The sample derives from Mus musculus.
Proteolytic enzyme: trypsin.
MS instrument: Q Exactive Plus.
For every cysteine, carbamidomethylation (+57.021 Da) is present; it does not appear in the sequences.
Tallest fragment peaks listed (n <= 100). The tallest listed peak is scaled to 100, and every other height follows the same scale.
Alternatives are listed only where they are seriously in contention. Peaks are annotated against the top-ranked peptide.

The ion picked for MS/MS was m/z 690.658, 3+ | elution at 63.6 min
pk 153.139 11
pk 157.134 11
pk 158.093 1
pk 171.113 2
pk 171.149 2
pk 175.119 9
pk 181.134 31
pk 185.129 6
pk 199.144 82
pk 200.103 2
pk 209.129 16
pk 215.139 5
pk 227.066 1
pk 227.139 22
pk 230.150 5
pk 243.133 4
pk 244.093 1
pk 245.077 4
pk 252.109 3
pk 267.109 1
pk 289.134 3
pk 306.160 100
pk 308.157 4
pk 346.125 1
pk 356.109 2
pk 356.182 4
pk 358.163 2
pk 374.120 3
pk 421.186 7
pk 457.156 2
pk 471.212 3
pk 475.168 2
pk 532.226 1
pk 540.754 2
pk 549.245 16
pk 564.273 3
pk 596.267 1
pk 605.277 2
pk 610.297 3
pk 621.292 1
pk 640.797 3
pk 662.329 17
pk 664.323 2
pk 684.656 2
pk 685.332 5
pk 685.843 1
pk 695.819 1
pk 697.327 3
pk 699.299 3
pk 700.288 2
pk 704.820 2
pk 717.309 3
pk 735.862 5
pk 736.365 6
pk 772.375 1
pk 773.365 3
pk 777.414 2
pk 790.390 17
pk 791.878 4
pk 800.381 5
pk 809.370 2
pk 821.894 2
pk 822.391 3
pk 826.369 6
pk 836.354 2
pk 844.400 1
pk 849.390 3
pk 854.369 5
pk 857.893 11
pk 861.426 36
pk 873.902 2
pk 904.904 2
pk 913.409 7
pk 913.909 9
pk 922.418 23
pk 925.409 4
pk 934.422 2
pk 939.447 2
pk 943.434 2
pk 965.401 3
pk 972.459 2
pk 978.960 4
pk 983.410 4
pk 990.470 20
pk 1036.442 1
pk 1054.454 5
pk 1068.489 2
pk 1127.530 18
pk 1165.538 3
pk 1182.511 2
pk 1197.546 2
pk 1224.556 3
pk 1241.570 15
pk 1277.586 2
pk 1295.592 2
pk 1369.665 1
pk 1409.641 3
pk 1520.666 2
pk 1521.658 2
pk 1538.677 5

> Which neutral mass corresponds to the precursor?
2068.952 Da, the result of (m/z minus 1.00728) times 3.

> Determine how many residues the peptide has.
17 residues long.

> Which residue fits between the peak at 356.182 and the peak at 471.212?
The gap is 115.030, which matches aspartate (D), residue mass 115.027.

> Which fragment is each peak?
y1 +R (175.119), y2 +M (306.160), y3 +D (421.186), y4 +Q (549.245), y5 +I (662.329), y6 +Q (790.390), y7 +A (861.426), y8 +E (990.470), y9 +H (1127.530), y9²⁺ (564.273), y10 +N (1241.570), y10²⁺ (621.292), y11 +K (1369.665), y11²⁺ (685.332), y12²⁺ +T (735.862), y13²⁺ +E (800.381), y14²⁺ +D (857.893), y15²⁺ +E (922.418), y16²⁺ +L (978.960), b2 +(+42.01)-AL (227.139), b3 +E (356.182), b4 +D (471.212), b8 (943.434), b9²⁺ +H (540.754), b10²⁺ +E (605.277), b11²⁺ +A (640.797), b12²⁺ +Q (704.820), y1-NH3 (158.093), y2-NH3 (289.134), y4-NH3 (532.226), y6-H2O (772.375), y6-NH3 (773.365), y7-NH3 (844.400), y8-H2O (972.459), y10-NH3 (1224.556), y13-NH3²⁺ (791.878), y14-NH3²⁺ (849.390), y15-H2O²⁺ (913.409), y15-NH3²⁺ (913.909), b2-H2O (209.129), b10-H2O²⁺ (596.267), b12-H2O²⁺ (695.819), b15-H2O²⁺ (873.902), a2 (199.144), prec-H2O³⁺ (684.656), internal AQ (200.103), internal LE-CO (215.139), internal ED-H2O (227.066), internal TK (230.150), internal LE (243.133), internal QD (244.093), internal ED (245.077), internal NH (252.109), internal HE (267.109), internal DET (346.125), internal EDE-H2O (356.109), internal LED (358.163), internal EDE (374.120), internal EDET (475.168), y12²⁺ isotope (736.365)

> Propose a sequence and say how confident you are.
(+42.01)-ALEDETKNHEAQIQDMR
Confidence in the match: good, 85%
Runners-up: none